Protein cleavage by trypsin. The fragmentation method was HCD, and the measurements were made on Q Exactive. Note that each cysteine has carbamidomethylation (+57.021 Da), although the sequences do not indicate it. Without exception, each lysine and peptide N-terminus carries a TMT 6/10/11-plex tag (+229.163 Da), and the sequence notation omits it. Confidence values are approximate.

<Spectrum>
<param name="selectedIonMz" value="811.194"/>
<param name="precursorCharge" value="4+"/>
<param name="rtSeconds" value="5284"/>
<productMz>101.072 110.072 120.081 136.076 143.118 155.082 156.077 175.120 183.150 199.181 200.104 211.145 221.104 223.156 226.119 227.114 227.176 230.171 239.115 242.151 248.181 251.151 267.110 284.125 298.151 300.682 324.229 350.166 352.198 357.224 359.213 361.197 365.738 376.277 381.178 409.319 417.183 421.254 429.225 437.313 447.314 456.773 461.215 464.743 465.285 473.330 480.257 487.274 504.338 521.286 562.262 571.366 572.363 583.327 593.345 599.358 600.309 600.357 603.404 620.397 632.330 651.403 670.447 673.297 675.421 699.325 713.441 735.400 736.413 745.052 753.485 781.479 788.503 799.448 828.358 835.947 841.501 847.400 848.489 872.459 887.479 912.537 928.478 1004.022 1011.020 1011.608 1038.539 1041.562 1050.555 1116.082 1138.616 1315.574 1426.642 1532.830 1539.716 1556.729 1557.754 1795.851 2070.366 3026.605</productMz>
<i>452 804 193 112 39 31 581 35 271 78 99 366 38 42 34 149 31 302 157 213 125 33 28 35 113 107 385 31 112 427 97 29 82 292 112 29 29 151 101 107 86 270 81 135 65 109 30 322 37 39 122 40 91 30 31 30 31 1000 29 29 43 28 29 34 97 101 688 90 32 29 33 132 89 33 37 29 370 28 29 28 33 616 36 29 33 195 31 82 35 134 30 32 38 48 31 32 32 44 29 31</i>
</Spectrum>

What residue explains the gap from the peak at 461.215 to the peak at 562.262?
The interval measures 101.047 and matches threonine (T), residue mass 101.048.

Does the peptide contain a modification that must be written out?
Modifications to report: none.

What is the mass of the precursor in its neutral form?
3240.747 Da = 4 × (m/z − 1.00728).

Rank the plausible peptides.
- EQLLQAVPLLITHLQAESTVEHTYAAH (99%)

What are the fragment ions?
600.36: b3
110.07: imm. H
713.44: b4
912.54: b6
156.08: y1
101.07: imm. Q
324.23: internal-PLL
841.50: b5
211.15: internal-PL
487.27: b2
230.17: cleaved tag
183.15: internal-PL-CO
242.15: internal-QL
1011.61: b7
239.12: internal-TH
227.11: y2
1116.08: y20++
562.26: y5
298.15: y3
352.20: internal-ITH
136.08: imm. Y
437.31: internal-PLLI
699.33: y6
200.10: internal-QA
359.21: b1
675.42: internal-PLLITH
572.36: a3
461.22: y4
199.18: internal-LL-CO
465.29: internal-LITH
223.16: internal-HL-CO
221.10: internal-TH-H2O
1426.64: y13-NH3
828.36: y7
251.15: internal-HL
1011.02: y18++
1556.73: y14
1539.72: y14-NH3
350.17: y6++
227.18: internal-LL
583.33: b3-NH3
480.26: internal-THLQ
847.40: y15++
267.11: internal-EH

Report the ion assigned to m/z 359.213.
The peak at m/z 359.213 is the ion b1, which here means the first residue (E), charge 1+.

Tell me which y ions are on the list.
y1, y2, y3, y4, y5, y6, y7, y14, y15, y18 and y20.

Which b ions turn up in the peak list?
b1, b2, b3, b4, b5, b6 and b7.

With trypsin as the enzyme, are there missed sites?
No missed sites.